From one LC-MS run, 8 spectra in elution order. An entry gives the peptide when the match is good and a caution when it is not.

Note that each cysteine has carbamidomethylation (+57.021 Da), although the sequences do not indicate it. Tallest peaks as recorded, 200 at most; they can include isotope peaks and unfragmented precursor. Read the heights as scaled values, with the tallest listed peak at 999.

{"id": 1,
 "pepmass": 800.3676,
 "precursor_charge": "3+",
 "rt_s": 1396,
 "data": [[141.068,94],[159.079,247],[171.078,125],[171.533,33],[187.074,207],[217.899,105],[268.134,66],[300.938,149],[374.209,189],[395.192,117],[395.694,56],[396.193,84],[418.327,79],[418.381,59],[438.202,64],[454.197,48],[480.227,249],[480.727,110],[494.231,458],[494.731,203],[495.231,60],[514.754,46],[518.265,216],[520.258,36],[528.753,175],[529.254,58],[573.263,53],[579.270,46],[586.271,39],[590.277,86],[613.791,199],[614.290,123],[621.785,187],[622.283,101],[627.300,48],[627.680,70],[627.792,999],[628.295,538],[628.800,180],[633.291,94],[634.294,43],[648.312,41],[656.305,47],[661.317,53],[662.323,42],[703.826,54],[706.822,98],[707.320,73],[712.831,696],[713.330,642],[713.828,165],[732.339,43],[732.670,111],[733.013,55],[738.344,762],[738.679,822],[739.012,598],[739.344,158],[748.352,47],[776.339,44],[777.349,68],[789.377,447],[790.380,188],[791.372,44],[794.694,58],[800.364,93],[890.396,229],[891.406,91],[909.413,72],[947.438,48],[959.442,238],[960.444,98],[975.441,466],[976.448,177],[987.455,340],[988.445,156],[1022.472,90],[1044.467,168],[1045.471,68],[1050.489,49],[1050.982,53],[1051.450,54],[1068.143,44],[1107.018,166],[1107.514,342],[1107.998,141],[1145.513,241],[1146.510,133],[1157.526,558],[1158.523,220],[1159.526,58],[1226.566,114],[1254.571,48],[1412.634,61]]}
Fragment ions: no ion series assigned
Candidate: unknown

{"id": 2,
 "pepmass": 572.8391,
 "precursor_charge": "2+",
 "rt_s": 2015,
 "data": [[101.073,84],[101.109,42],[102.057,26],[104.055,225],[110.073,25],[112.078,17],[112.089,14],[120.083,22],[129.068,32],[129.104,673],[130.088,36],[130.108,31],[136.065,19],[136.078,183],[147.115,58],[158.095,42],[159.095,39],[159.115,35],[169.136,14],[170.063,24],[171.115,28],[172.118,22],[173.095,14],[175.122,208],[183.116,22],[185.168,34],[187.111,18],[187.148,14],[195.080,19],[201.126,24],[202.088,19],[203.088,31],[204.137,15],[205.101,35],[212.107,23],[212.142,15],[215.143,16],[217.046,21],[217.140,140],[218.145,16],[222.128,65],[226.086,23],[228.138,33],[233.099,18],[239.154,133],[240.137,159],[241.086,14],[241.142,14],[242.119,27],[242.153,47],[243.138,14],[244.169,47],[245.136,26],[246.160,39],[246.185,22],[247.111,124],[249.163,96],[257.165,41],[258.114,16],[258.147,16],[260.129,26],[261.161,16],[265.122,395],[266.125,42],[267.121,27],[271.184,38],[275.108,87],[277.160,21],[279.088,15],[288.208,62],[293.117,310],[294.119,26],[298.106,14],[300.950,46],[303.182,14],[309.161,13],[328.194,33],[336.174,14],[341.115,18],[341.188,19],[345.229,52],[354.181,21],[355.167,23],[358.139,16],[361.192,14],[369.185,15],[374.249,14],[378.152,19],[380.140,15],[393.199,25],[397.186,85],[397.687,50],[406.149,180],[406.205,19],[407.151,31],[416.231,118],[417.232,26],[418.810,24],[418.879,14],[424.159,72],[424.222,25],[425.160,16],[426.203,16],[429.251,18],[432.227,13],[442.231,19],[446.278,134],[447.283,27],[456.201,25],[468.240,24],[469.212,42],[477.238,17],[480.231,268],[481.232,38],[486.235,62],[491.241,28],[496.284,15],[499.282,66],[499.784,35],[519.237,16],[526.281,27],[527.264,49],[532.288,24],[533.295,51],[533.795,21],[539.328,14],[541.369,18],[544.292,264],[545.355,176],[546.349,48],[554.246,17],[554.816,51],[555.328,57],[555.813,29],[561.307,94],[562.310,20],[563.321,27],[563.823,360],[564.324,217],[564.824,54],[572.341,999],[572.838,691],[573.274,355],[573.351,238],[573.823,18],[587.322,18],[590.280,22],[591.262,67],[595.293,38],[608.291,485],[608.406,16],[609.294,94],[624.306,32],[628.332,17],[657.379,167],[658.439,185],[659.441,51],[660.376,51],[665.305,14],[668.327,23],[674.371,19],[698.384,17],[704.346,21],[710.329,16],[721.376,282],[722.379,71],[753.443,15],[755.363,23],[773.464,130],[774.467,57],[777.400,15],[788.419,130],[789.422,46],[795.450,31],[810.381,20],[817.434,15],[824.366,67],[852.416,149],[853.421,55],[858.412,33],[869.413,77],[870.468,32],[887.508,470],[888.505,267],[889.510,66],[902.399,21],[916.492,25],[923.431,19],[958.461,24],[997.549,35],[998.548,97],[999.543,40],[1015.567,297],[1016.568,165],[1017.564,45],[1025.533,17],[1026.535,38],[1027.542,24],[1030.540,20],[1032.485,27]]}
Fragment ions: no ion series assigned
Candidate: unidentified

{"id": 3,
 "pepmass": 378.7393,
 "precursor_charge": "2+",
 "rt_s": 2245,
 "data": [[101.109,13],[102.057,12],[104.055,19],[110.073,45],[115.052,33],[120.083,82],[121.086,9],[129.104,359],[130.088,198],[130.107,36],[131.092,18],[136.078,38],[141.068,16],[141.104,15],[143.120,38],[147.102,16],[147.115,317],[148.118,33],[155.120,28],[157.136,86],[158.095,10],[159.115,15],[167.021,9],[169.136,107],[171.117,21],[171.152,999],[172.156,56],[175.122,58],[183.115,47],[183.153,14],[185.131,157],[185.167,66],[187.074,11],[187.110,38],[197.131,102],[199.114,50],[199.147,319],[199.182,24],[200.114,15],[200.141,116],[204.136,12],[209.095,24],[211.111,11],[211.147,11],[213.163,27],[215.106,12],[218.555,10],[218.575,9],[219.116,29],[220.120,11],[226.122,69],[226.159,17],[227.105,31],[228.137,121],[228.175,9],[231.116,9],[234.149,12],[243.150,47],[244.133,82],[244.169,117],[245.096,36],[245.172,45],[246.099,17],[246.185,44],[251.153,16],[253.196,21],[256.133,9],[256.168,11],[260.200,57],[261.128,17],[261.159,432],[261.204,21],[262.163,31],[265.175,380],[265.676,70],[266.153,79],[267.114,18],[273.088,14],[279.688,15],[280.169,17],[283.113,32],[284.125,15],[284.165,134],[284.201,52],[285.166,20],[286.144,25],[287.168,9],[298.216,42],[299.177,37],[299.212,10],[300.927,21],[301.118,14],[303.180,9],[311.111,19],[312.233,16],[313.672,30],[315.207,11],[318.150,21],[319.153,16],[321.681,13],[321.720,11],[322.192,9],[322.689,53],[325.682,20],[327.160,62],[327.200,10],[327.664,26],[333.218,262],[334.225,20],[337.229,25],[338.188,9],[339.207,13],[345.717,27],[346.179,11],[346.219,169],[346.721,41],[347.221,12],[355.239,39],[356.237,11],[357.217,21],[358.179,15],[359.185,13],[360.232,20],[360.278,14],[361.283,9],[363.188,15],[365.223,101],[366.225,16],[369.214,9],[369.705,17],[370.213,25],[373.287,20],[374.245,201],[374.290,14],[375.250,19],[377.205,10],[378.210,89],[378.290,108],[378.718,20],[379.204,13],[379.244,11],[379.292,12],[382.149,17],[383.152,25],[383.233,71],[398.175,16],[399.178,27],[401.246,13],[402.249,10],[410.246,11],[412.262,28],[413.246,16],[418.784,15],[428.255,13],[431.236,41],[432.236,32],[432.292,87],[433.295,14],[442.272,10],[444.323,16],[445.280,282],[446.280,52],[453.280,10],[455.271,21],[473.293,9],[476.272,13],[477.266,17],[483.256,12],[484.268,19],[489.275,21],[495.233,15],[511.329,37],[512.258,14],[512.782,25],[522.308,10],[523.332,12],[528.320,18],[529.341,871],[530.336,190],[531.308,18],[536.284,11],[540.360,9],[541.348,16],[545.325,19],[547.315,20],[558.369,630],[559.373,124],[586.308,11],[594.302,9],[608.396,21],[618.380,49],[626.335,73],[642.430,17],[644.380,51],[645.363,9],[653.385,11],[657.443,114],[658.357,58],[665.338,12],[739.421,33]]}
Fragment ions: 101.109 -> imm K | 115.052 -> b2 | 129.104 -> y1-H2O | 130.088 -> y1-NH3 | 130.107 -> y1-H2O M+1 | 131.092 -> y1-NH3 M+1 | 147.115 -> y1 | 148.118 -> y1 M+1 | 200.141 -> a3 | 228.137 -> b3 | 228.175 -> y2-H2O | 246.185 -> y2 | 256.168 -> y5-H2O 2+ | 265.175 -> y5 2+ | 265.676 -> y5 2+ M+1 | 266.153 -> internal-PVS-H2O | 284.165 -> internal-PVS | 285.166 -> internal-PVS M+1 | 315.207 -> y3-H2O | 321.720 -> y6 2+ | 333.218 -> y3 | 383.233 -> internal-PVSV | 432.292 -> y4 | 433.295 -> y4 M+1 | 511.329 -> y5-H2O | 529.341 -> y5 | 642.430 -> y6
Candidate: GGLPVSVK
Match probability: 0.65
Next best: other 0.35

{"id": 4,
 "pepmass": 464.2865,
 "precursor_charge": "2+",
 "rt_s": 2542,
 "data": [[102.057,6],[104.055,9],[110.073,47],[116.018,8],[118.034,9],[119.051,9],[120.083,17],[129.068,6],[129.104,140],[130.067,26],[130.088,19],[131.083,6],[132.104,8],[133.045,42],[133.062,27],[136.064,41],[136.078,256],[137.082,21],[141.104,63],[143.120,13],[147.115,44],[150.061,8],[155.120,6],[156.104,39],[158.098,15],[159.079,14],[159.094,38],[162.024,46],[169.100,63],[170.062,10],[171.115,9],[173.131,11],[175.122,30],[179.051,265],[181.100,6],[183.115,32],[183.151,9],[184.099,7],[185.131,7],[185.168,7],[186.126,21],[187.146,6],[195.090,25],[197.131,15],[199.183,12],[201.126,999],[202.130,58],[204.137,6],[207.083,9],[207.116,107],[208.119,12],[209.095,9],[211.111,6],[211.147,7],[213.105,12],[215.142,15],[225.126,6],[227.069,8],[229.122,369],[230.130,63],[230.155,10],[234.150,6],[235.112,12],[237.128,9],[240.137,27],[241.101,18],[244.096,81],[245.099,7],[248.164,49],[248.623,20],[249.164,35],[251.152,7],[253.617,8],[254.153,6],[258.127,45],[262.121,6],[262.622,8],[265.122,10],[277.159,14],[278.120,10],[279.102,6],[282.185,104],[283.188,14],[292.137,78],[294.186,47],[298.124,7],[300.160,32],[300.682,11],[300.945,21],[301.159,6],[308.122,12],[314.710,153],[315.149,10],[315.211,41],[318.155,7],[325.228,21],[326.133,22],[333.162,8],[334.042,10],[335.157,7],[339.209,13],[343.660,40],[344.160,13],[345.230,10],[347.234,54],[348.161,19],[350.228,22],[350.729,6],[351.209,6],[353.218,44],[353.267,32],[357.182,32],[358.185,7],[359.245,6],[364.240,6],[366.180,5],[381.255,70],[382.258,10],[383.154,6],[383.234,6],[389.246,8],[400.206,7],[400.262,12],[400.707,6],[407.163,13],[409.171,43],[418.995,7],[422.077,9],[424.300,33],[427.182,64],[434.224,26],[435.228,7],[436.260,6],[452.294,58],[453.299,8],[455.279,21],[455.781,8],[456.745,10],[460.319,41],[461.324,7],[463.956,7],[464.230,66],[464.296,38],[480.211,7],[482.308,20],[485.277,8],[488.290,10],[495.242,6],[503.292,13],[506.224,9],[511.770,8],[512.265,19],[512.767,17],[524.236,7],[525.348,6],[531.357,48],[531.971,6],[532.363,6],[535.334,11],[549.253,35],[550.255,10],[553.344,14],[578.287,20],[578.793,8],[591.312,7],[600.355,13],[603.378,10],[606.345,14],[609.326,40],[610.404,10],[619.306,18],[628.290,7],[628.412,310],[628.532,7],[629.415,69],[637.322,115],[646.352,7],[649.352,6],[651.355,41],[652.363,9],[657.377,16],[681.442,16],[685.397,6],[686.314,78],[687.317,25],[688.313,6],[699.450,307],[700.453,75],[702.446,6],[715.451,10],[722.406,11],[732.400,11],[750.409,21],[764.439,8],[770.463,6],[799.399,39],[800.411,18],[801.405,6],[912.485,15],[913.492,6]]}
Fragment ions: 129.104 -> y1-H2O | 130.088 -> y1-NH3 | 141.104 -> internal-AP-CO | 147.115 -> y1 | 169.100 -> internal-AP | 185.131 -> internal-IA | 201.126 -> a2 | 202.130 -> a2 M+1 | 211.111 -> b2-H2O | 229.122 -> b2 | 230.155 -> y2-H2O | 240.137 -> internal-APA | 248.164 -> y2 | 282.185 -> internal-IAP | 283.188 -> internal-IAP M+1 | 300.160 -> b3 | 314.710 -> y6 2+ | 315.211 -> y6 2+ M+1 | 347.234 -> y3 | 350.228 -> y7 2+ | 350.729 -> y7 2+ M+1 | 381.255 -> internal-PALV | 382.258 -> internal-PALV M+1 | 455.279 -> precursor-H2O 2+ | 455.781 -> precursor-H2O 2+ M+1 | 460.319 -> y4 | 461.324 -> y4 M+1 | 531.357 -> y5 | 532.363 -> y5 M+1 | 610.404 -> y6-H2O | 628.412 -> y6 | 629.415 -> y6 M+1 | 681.442 -> y7-H2O | 699.450 -> y7 | 700.453 -> y7 M+1
Candidate: DIAPALVTK
Match probability: 0.98
Precursor mass error: +15.9 ppm
Taxon: Brochothrix thermosphacta
Stretches of unproven order: D1-I2
Probable co-eluting peptide: AYDQLIHDVCR, charge 3, m/z 463.90; its peaks: 175.122 -> y1 | 235.112 -> b2 | 335.157 -> y2 | 434.224 -> y3 | 549.253 -> y4 | 686.314 -> y5 | 799.399 -> y6 | 912.485 -> y7

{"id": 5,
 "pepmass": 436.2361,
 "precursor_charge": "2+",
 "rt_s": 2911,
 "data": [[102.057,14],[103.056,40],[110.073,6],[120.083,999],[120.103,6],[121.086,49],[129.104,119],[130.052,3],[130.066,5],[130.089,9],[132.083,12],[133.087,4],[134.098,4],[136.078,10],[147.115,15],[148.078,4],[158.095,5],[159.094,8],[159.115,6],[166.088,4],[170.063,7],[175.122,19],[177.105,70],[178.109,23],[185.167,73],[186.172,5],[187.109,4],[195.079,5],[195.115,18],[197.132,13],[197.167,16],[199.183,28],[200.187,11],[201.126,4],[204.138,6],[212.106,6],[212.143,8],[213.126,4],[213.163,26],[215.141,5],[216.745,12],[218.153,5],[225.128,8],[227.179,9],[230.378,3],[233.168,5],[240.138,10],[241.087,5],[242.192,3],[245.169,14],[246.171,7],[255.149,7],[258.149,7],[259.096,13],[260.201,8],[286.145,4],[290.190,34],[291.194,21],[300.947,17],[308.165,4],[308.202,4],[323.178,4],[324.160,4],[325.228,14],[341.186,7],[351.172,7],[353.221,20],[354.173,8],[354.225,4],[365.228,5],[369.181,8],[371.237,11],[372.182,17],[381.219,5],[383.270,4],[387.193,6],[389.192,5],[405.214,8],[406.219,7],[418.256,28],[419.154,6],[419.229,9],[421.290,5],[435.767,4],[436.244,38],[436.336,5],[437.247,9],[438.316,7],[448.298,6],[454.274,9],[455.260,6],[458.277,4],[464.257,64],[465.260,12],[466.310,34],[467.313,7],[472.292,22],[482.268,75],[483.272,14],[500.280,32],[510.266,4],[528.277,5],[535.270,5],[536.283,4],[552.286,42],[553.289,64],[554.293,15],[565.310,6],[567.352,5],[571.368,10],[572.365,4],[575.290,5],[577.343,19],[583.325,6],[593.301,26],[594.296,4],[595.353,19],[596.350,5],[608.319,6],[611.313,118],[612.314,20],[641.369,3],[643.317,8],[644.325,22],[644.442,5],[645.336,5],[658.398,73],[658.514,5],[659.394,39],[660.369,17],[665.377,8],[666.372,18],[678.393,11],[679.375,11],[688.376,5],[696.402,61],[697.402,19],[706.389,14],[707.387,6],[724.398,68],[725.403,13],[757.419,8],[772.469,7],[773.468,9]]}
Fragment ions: 102.057 -> imm E | 129.104 -> y1-H2O | 130.089 -> y1-NH3 | 147.115 -> y1 | 212.143 -> a2 | 240.138 -> b2 | 325.228 -> a3 | 353.221 -> b3 | 354.173 -> b6-H2O 2+ | 354.225 -> b3 M+1 | 454.274 -> a4 | 464.257 -> b4-H2O | 465.260 -> b4-H2O M+1 | 482.268 -> b4 | 483.272 -> b4 M+1 | 593.301 -> b5-H2O | 611.313 -> b5 | 612.314 -> b5 M+1
Candidate: (-17.03)-QKLEENK
Match probability: 0.70
Next best: other 0.30

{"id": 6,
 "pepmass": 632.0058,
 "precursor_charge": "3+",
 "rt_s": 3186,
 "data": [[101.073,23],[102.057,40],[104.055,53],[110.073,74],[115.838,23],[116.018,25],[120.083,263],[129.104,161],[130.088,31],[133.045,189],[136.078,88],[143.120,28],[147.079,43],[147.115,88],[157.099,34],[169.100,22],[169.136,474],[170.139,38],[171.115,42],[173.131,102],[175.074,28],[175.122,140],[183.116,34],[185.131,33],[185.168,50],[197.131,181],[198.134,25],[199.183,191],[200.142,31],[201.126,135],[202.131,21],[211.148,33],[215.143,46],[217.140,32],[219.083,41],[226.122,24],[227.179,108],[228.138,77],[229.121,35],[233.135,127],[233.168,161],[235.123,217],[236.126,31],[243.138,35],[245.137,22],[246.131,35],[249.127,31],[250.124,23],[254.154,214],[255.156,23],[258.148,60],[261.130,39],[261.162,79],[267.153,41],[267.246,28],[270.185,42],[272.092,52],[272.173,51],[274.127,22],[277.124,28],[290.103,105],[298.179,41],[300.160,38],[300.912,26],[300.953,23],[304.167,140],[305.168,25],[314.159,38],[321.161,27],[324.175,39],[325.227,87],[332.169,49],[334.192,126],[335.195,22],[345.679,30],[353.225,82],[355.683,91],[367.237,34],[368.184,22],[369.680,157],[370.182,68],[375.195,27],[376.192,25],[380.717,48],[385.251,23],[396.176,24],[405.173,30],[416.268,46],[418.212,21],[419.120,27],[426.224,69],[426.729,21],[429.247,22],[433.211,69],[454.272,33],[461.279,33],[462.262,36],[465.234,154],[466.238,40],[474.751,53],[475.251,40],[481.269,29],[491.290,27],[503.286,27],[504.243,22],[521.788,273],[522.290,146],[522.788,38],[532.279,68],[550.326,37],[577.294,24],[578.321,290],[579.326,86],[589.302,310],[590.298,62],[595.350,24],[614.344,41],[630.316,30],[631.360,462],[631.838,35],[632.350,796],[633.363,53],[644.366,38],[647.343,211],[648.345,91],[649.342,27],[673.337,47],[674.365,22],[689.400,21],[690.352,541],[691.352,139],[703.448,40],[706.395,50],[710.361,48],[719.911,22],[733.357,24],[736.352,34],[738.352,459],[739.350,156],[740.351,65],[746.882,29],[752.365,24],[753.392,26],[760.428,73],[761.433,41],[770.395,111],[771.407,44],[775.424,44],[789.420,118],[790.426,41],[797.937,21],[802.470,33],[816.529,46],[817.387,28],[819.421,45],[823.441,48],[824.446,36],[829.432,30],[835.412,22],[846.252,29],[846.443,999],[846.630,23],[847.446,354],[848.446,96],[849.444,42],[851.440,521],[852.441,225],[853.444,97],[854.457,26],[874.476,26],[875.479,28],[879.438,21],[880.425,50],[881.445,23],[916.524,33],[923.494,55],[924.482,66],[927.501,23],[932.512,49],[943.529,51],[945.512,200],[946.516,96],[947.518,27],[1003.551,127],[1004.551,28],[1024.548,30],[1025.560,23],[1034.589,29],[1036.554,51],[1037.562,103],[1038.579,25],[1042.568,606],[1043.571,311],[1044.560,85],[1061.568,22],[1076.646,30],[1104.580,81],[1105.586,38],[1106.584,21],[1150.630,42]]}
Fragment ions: no ion series assigned
Candidate: no reliable match

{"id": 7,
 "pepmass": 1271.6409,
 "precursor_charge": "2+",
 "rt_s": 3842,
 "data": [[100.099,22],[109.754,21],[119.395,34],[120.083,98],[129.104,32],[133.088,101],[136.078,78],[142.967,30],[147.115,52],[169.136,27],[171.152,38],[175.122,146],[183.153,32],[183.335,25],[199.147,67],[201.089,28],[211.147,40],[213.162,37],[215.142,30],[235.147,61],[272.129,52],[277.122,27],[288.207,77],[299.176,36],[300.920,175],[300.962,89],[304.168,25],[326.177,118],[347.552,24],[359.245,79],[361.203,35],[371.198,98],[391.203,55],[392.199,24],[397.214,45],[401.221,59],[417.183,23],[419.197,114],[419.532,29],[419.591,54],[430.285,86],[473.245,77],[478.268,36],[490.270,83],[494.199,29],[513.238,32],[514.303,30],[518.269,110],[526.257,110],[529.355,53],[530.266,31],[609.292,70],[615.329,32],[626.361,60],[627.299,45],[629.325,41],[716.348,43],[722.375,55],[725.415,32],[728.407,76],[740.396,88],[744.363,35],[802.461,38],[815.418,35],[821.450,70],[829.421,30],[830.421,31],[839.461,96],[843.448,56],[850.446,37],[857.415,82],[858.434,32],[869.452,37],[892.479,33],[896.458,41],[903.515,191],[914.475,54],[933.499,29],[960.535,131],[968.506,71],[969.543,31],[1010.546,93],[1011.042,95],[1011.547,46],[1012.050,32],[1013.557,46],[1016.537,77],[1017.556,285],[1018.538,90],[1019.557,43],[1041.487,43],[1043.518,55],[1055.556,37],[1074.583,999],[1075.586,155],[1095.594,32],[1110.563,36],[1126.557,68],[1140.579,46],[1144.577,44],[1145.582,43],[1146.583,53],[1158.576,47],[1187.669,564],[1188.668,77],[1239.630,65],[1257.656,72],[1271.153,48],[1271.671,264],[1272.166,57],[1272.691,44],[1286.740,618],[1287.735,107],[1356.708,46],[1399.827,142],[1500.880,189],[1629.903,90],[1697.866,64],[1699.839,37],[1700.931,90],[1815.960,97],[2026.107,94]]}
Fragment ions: no ion series assigned
Candidate: no confident match

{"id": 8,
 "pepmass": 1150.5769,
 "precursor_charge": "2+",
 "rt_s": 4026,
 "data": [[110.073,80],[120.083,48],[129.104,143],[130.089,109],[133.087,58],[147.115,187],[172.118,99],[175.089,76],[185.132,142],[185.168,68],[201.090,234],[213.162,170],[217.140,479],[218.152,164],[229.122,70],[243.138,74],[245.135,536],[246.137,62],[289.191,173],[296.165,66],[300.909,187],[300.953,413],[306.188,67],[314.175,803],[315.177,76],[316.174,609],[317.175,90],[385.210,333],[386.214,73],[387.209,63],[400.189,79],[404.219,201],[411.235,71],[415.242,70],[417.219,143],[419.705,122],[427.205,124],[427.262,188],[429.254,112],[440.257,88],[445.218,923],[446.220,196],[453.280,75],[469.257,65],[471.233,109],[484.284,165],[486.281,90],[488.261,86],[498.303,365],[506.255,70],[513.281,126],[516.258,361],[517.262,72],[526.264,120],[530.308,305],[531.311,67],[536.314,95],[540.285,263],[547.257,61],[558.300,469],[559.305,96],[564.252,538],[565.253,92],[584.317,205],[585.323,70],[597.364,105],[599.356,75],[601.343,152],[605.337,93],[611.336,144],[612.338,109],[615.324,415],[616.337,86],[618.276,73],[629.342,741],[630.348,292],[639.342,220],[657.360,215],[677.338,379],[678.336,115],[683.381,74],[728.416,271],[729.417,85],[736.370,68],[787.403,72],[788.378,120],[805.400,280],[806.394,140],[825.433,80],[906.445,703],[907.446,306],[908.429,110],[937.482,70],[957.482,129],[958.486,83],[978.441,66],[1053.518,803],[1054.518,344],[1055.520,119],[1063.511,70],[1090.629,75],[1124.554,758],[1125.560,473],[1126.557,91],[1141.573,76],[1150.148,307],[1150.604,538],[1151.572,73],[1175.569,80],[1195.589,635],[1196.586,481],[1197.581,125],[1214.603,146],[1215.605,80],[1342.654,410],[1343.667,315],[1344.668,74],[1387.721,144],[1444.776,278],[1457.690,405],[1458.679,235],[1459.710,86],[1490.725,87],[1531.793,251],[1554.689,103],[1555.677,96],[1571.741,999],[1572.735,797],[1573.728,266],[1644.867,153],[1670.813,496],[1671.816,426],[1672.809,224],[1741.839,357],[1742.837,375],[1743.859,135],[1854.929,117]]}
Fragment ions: no ion series assigned
Candidate: unidentified

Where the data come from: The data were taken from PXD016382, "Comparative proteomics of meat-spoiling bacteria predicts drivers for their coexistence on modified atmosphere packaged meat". Conditions of this sample: material: bacterial cells; medium: meat simulation medium; time: exponential growth phase. The peptides result from digestion with trypsin. Spectra were acquired by HCD fragmentation; the instrument was Q Exactive HF-X.